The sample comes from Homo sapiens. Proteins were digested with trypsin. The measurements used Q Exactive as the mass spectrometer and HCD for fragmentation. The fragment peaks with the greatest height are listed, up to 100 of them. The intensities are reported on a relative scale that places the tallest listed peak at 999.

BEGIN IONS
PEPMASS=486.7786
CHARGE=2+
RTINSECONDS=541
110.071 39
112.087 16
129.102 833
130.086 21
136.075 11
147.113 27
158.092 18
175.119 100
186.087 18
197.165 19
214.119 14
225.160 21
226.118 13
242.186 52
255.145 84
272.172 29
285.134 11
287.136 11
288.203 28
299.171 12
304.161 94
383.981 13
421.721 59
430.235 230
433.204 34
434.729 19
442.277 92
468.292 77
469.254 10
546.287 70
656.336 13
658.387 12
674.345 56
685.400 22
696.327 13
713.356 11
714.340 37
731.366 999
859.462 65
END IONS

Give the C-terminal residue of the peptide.
The residue is arginine (R).

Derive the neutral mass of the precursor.
971.543 Da, calculated as (m/z − 1.00728) × 2.

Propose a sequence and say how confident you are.
LKGQLEER (very high, 99%)

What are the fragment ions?
175.119 y1; 304.161 y2; 433.204 y3; 546.287 y4; 674.345 y5; 731.366 y6; 859.462 y7; 430.235 y7^2; 242.186 b2; 158.092 y1-17; 287.136 y2-17; 656.336 y5-18; 713.356 y6-18; 714.340 y6-17; 421.721 y7-17^2; 225.160 b2-17; 186.087 int. GQ; 299.171 int. GQL; 112.087 immonium R-17